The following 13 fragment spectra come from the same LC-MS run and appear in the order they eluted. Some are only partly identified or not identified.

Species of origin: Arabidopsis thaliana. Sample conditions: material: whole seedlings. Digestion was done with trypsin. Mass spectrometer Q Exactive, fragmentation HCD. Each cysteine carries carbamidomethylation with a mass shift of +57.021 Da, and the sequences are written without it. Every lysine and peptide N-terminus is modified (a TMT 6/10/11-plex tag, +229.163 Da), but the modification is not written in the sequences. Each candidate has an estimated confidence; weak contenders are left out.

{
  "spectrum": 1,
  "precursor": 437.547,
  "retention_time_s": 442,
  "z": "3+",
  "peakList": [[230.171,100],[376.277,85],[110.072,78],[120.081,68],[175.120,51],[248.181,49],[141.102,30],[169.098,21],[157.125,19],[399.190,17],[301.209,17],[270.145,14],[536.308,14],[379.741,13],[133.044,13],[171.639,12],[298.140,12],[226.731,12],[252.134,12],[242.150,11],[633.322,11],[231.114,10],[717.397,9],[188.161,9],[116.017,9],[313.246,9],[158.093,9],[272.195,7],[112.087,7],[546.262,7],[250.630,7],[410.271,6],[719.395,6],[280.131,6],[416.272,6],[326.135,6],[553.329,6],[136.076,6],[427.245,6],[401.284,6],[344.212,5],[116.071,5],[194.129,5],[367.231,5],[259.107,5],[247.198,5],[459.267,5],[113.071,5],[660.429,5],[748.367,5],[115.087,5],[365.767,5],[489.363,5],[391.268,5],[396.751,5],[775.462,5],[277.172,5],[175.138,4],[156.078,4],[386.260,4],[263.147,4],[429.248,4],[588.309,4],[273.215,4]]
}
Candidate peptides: no reliable match

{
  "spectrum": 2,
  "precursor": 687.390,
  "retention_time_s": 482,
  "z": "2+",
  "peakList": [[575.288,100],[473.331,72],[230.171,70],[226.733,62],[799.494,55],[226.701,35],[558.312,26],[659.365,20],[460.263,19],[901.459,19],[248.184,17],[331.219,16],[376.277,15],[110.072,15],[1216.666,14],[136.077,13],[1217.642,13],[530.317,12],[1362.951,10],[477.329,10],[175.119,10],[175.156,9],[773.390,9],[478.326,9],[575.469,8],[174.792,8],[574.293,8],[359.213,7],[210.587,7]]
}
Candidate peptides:
#1 TEDPTQPK (90%)
Labelled peaks: 575.288 (b_3), 473.331 (y_2), 230.171 (whole tag), 799.494 (y_5), 460.263 (b_2), 901.459 (b_6), 331.219 (b_1), 376.277 (y_1), 773.390 (b_5)

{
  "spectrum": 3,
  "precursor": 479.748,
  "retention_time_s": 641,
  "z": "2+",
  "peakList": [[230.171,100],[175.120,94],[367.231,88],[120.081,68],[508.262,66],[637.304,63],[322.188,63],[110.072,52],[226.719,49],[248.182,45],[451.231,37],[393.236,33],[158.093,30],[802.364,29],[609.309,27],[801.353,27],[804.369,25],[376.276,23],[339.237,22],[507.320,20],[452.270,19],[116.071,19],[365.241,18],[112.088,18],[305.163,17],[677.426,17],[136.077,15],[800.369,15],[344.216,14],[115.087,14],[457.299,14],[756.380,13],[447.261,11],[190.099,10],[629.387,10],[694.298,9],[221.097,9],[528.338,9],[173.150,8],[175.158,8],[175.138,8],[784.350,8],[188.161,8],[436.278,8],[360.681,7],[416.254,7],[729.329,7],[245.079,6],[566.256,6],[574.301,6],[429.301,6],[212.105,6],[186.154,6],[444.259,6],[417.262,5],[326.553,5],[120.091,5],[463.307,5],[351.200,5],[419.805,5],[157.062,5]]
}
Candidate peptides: unknown

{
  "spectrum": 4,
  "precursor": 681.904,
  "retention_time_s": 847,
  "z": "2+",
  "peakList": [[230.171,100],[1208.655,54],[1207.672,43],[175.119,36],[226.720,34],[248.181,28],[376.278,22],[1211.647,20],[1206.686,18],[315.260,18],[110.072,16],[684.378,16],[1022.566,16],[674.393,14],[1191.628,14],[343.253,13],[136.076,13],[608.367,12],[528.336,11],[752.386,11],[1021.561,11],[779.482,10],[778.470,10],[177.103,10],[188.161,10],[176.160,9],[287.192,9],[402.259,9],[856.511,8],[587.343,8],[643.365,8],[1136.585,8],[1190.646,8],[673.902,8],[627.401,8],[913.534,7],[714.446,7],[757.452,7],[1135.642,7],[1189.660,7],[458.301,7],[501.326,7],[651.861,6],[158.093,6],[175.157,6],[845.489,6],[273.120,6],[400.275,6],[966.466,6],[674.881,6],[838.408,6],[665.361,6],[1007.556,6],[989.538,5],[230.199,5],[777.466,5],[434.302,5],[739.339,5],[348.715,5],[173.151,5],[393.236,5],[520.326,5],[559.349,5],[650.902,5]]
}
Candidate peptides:
#1 INEGLSSGK (80%)
Labelled peaks: 230.171 (whole tag), 376.278 (y_1), 315.260 (a_1), 343.253 (b_1), 643.365 (b_4), 777.466 (y_6), 520.326 (y_3)

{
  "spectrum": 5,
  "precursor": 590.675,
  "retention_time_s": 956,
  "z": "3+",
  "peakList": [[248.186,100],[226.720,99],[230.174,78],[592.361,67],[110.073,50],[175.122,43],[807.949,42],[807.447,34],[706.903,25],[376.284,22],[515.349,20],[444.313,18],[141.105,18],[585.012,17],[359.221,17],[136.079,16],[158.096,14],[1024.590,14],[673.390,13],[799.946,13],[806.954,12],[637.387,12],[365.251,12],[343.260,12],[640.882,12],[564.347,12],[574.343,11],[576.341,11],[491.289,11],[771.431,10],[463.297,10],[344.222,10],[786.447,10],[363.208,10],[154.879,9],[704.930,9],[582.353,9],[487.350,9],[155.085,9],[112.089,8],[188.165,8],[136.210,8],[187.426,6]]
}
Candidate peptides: unknown

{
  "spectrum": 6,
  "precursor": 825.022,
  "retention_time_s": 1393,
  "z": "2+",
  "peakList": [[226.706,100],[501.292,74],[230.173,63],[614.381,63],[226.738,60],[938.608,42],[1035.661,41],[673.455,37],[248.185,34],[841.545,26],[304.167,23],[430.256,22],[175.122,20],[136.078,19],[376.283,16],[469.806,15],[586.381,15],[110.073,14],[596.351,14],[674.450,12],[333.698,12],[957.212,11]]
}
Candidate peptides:
#1 EAALPPPAPVTK (98%)
Labelled peaks: 501.292 (b_3), 230.173 (whole tag), 614.381 (b_4), 938.608 (y_7), 1035.661 (y_8), 673.455 (y_4), 841.545 (y_6), 430.256 (b_2), 376.283 (y_1), 469.806 (y_7++), 586.381 (a_4), 674.450 (y_4 13C)

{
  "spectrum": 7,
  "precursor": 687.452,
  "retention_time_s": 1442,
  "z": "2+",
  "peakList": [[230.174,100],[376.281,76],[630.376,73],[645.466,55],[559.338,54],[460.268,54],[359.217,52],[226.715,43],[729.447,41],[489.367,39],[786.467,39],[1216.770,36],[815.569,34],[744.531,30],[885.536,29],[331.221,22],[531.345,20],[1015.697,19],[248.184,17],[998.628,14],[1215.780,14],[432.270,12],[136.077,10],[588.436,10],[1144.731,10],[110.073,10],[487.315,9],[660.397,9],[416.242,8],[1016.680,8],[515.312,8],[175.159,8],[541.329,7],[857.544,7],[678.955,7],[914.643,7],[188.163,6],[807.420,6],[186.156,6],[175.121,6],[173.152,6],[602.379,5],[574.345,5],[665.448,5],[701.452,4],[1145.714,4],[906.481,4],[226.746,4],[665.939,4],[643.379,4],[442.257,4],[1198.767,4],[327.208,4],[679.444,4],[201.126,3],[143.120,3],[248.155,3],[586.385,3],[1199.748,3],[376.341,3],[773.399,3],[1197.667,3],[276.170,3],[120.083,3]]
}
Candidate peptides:
#1 TEVVARLK (65%)
#2 TEVAVRLK (15%)
Labelled peaks for the leading candidate: 230.174 (whole tag), 376.281 (y_1), 645.466 (y_3), 559.338 (b_3), 460.268 (b_2), 729.447 (b_5), 489.367 (y_2), 815.569 (y_5), 885.536 (b_6), 331.221 (b_1), 531.345 (a_3), 998.628 (b_7), 432.270 (a_2), 541.329 (b_3-H2O), 857.544 (a_6), 678.955 (prec-NH3++), 914.643 (y_6), 701.452 (a_5), 442.257 (b_2-H2O)

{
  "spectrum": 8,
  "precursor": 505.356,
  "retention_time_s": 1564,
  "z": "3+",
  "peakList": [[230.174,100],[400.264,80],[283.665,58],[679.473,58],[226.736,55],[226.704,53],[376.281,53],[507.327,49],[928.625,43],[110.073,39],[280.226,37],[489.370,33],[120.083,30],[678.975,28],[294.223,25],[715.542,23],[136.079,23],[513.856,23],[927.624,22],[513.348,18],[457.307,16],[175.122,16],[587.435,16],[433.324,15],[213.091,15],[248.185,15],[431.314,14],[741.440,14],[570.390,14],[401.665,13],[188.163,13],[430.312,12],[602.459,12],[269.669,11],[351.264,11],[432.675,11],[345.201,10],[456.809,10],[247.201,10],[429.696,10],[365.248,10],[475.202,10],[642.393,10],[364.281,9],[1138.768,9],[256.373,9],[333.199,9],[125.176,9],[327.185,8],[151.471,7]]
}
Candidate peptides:
#1 KPDLLLK (85%)
Labelled peaks: 230.174 (whole tag), 400.264 (b_3++), 376.281 (y_1), 489.370 (y_2), 294.223 (b_1++), 715.542 (y_4), 513.856 (b_5++ 13C), 927.624 (y_6), 513.348 (b_5++), 587.435 (b_1), 602.459 (y_3), 456.809 (b_4++), 1138.768 (b_6)

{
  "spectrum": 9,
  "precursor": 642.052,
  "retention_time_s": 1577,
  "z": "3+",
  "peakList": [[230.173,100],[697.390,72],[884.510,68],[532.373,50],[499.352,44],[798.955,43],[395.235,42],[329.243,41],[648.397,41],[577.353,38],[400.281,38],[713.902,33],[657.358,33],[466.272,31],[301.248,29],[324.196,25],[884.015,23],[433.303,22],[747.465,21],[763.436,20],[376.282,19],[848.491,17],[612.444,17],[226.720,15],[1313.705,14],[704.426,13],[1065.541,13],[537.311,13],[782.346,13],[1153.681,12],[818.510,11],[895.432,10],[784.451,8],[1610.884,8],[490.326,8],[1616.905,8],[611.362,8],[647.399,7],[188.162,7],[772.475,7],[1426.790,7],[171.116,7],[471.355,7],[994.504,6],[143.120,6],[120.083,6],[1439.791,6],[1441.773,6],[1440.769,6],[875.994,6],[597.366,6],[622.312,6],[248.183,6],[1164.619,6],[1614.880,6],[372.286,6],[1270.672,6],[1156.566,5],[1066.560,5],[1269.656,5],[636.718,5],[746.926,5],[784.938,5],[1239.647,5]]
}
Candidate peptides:
#1 VFVAGANIYGGNKR (60%)
#2 GICPQVFGLFTVK (5%)
Labelled peaks for the leading candidate: 230.173 (whole tag), 532.373 (y_2), 329.243 (b_1), 301.248 (a_1), 611.362 (y_9++), 120.083 (imm. F), 1164.619 (b_9)

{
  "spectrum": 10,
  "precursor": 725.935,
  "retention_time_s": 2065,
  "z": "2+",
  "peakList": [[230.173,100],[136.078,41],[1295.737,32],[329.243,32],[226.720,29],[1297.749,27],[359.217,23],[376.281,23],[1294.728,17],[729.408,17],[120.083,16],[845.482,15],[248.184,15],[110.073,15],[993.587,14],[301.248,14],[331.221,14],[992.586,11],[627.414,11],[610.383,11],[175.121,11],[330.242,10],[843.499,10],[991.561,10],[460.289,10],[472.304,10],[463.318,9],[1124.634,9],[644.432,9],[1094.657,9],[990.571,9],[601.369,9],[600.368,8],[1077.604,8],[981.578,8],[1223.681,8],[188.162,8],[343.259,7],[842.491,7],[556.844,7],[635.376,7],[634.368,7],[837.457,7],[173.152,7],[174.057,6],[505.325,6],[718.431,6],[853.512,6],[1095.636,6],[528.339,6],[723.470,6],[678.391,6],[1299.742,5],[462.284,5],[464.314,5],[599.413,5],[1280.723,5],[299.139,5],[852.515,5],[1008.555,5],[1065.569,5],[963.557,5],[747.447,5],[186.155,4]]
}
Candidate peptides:
#1 VAAYARQLSSR (75%)
#2 TEERISEK selected as M+1 (10%)
Labelled peaks for the leading candidate: 230.173 (whole tag), 136.078 (imm. Y), 329.243 (b_1), 729.408 (y_6-NH3), 301.248 (a_1), 175.121 (y_1), 330.242 (b_1 13C), 843.499 (b_6-H2O), 634.368 (b_4), 462.284 (y_4)

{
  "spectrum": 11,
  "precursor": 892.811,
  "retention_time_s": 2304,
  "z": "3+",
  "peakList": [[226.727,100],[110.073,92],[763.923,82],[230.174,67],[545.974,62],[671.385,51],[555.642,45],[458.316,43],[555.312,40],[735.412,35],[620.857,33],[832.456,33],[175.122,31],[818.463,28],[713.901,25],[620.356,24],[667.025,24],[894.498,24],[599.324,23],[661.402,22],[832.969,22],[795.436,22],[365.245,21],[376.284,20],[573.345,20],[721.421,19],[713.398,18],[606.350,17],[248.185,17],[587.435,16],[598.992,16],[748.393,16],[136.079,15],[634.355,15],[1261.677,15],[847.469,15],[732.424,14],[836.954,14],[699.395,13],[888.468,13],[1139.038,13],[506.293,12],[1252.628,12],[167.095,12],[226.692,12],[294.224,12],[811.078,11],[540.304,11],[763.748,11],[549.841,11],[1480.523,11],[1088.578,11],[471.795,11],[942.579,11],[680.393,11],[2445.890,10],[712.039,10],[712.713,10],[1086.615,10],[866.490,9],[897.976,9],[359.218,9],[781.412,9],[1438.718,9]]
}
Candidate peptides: no reliable match

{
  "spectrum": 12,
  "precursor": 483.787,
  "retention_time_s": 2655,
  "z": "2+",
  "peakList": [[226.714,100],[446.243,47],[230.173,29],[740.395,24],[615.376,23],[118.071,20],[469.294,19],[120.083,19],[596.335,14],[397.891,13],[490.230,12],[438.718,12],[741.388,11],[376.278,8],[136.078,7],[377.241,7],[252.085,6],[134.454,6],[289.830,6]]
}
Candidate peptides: unassigned

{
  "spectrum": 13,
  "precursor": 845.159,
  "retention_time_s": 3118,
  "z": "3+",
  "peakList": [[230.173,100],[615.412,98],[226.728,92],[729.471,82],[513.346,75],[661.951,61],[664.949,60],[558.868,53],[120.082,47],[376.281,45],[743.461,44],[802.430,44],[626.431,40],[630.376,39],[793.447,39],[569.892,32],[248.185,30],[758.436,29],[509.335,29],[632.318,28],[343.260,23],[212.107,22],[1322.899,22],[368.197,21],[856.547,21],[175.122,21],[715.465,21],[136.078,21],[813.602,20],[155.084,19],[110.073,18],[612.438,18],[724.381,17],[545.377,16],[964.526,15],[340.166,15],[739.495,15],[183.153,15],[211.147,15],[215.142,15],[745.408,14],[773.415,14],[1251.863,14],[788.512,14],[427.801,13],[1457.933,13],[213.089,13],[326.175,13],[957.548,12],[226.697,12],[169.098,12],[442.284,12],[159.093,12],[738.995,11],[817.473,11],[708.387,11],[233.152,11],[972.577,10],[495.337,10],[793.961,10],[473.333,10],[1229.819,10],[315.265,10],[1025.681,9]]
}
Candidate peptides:
#1 GKPLYVLVEPNQFDELTL (90%)
Labelled peaks: 230.173 (whole tag), 615.412 (b_7++), 729.471 (b_9++), 664.949 (b_8++), 558.868 (b_6++), 120.082 (imm. F), 509.335 (b_5++), 136.078 (imm. Y), 340.166 (internal PNQ), 215.142 (y_2-H2O), 427.801 (b_4++), 1457.933 (b_9), 326.175 (internal VEP), 233.152 (y_2), 972.577 (b_13++), 1229.819 (b_7)